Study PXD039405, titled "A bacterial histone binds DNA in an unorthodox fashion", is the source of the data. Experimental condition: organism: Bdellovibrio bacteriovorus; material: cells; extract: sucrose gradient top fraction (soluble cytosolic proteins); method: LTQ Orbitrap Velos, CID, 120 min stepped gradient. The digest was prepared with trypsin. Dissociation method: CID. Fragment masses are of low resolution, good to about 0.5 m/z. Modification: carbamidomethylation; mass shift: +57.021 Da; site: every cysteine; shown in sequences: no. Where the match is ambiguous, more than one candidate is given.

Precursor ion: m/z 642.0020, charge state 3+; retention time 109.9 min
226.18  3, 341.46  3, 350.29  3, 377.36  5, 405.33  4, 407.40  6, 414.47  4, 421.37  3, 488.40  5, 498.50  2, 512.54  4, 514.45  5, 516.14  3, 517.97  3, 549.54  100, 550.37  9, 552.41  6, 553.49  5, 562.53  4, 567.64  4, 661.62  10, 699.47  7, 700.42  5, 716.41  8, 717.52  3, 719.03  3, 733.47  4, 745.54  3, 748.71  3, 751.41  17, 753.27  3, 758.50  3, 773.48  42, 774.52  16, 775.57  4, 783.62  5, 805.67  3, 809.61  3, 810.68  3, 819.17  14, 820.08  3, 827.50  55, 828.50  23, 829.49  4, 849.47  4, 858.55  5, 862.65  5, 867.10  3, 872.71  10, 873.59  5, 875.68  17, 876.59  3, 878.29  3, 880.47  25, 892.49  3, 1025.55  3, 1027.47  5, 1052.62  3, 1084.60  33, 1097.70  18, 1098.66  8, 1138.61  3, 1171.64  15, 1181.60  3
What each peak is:
- b(4)++, 226.18
- y(4)+, 488.40
- y(10)++, 549.54
- b(5)+, 552.41
- b(12)++, 661.62
- y(6)+, 716.41
- y(6)+ isotope, 717.52
- b(13)++, 719.03
- y(7)+, 773.48
- y(7)+ isotope, 774.52
- b(14)++, 783.62
- b(15)++, 819.17
- b(7)+, 827.50
- b(7)+ isotope, 828.50
- y(15)++, 858.55
- y(8)+, 872.71
- y(8)+ isotope, 873.59
- b(16)++, 875.68
- b(9)+, 1052.62
- y(10)+, 1097.70
- y(10)+ isotope, 1098.66
Suggested sequence: HALETFQPQVGLDEALR
P(correct): 99%
Mods: none; Chemical formula: C85H134N24O27; Theoretical neutral mass: 1922.9850 Da; Mass error: -0.4 ppm; Backbone bonds with an ion: 12 of 16; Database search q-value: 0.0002; Taxon: Bdellovibrio bacteriovorus; Precursor neutral mass: 1922.984 Da; Residues the ladder does not order: H1-A2, L3-E4, F6-Q7, P8-Q9